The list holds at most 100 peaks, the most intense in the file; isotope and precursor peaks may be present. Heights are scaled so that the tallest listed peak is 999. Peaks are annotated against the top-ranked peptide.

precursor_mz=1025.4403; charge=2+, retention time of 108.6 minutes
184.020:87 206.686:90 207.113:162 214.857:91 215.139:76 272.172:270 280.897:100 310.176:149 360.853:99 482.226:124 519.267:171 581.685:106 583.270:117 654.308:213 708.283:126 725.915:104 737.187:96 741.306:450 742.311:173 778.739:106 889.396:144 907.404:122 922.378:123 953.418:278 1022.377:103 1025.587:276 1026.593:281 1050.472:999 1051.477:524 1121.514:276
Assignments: a2 at 207.113, y2 at 310.176, y4 at 482.226, y5 at 583.270, y6 at 654.308, y9 at 953.418, y10 at 1050.472, y10 isotope at 1051.477, y11 at 1121.514
Putative peptide: SFSTGGGMGFAPPSDATGDYK
Posterior probability: 90%
Modifications: none
Chemical formula: C89H128N22O32S
Error: -6.1 ppm
Bonds covered: 7 of 20
Protein match: ATP-dependent Clp protease, ATP-binding subunit ClpC (clpC, Q8KFX9)
Location: 689-709
Organism: Chlorobaculum tepidum

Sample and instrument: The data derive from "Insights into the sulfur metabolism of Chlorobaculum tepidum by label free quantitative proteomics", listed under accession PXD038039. Taxon: Chlorobaculum tepidum TLS. Sample details: material: whole cell lysate; time: 20 hours post incubation. Protein digestion was performed with trypsin. Frag. method: HCD.